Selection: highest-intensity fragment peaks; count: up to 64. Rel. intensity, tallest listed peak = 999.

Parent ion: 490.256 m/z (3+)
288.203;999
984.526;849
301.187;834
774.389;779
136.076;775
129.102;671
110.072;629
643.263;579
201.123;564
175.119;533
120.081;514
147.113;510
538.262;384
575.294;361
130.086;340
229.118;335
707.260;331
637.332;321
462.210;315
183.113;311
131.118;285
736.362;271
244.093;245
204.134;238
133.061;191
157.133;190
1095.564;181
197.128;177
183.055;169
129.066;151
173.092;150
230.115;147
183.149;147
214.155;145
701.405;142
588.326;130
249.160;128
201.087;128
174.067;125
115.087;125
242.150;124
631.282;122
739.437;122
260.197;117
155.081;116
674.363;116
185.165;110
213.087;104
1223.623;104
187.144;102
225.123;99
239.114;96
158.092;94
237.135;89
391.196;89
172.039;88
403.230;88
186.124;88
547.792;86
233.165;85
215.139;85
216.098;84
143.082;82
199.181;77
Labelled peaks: 175.119: y1 +R, 391.196: y3 +SE, 538.262: y4 +F, 637.332: y5 +V, 774.389: y6 +H, 984.526: y8 +PI, 229.118: b2 +ID, 158.092: y1-NH3, 1095.564: y9-NH3, 547.792: y9-H2O^2, 1223.623: y10-NH3, 201.123: a2, 110.072: immonium H, 120.081: immonium F
Sequence: IDQQPIHVFSER
P(correct): 99%
Mods: none
Molecular formula: C65H101N19O20
Bonds covered: 7 of 11
Precursor neutral mass: 1467.746 Da
Order not shown by the fragments: I1-D2, P5-I6, S10-E11

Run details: Organisms in this study: Spodoptera frugiperda and Trichoplusia ni. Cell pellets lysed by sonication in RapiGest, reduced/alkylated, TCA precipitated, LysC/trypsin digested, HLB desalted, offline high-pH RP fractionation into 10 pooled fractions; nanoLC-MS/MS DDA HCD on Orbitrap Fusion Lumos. Recorded for this sample: strain: Sf21; material: cells; extract: tryptic peptides, high pH reversed-phase prefractionated; method: MaxQuant Andromeda peak list, HCD FTMS. The peptides result from digestion with trypsin. Note that fragments of known charge are reported as if singly charged.